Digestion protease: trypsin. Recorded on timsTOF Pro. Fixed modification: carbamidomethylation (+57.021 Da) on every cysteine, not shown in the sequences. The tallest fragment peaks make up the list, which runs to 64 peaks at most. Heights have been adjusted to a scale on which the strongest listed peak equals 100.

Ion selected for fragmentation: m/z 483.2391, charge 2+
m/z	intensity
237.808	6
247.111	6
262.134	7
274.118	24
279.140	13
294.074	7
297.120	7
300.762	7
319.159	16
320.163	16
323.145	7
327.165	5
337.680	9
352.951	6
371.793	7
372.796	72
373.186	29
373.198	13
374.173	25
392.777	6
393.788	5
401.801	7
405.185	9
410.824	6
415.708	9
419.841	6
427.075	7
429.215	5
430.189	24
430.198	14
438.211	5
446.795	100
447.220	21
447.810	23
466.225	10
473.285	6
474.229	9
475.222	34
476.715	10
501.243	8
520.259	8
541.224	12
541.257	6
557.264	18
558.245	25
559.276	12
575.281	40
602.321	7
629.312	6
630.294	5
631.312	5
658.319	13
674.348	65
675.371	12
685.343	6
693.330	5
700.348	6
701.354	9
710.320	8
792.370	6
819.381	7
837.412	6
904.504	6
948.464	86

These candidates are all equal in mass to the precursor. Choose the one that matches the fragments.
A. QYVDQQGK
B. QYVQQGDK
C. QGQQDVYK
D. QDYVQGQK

B, peptide QYVQQGDK. b and y ions matched in the spectrum: 4 for A, 6 for B, 1 for C and 1 for D.

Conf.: 0.99
Assigned peaks:
319.159 y3
447.220 y4
575.281 y5
674.348 y6
337.680 y6++
837.412 y7
429.215 y4-H2O
430.189 y4-NH3
557.264 y5-H2O
279.140 y5-H2O++
274.118 b2-H2O
373.186 b3-H2O
374.173 b3-NH3
501.243 b4-H2O
630.294 b5-NH3
474.229 prec-H2O++